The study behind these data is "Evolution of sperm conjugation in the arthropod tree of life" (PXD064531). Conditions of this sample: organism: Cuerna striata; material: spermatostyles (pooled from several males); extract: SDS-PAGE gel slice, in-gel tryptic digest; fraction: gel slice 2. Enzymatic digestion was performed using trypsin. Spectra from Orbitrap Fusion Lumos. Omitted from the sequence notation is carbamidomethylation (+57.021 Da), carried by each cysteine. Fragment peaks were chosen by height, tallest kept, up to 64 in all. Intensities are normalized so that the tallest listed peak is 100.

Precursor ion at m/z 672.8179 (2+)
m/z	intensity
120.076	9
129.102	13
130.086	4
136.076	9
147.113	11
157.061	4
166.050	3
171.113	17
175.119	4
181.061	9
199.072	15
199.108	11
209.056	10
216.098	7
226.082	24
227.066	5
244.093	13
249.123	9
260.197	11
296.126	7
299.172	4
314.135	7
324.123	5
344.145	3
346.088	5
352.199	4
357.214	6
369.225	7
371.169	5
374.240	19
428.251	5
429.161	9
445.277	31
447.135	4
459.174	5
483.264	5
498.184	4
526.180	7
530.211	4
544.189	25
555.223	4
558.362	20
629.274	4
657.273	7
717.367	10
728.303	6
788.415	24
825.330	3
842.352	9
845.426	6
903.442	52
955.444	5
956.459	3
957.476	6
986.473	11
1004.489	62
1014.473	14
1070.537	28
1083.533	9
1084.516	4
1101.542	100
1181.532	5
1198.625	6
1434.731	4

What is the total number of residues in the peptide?
The peptide has 12 residues.

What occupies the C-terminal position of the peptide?
K = lysine.

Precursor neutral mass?
Take the m/z, subtract 1.00728, multiply what remains by 2, and you get 1343.621 Da.

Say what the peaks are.
147.11 y1 +K; 260.20 y2 +L; 374.24 y3 +N; 445.28 y4 +A; 558.36 y5 +I; 788.42 y7 +DD; 903.44 y8 +D; 1004.49 y9 +T; 1101.54 y10 +P; 244.09 b2 +EN; 129.10 y1-H2O; 130.09 y1-NH3; 357.21 y3-NH3; 428.25 y4-NH3; 986.47 y9-H2O; 1083.53 y10-H2O; 1084.52 y10-NH3; 226.08 b2-H2O; 227.07 b2-NH3; 324.12 b3-NH3; 216.10 a2; 171.11 int(PT-CO); 199.11 int(PT); 296.13 int(PTD-H2O); 299.17 int(IAN); 314.14 int(PTD); 344.15 int(DDI); 346.09 int(DDD); 429.16 int(PTDD); 447.14 int(TDDD); 459.17 int(DDDI); 544.19 int(PTDDD); 657.27 int(PTDDDI)

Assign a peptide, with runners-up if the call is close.
ENPTDDDIANLK
Probability correct: 0.99
Lower-ranked matches: n/a
Probable second peptide in the scan: FEPAHSFKPQQSFNPPR [z=3] - 175.12 y1; 369.23 y3; 717.37 y6; 845.43 y7; 1070.54 y9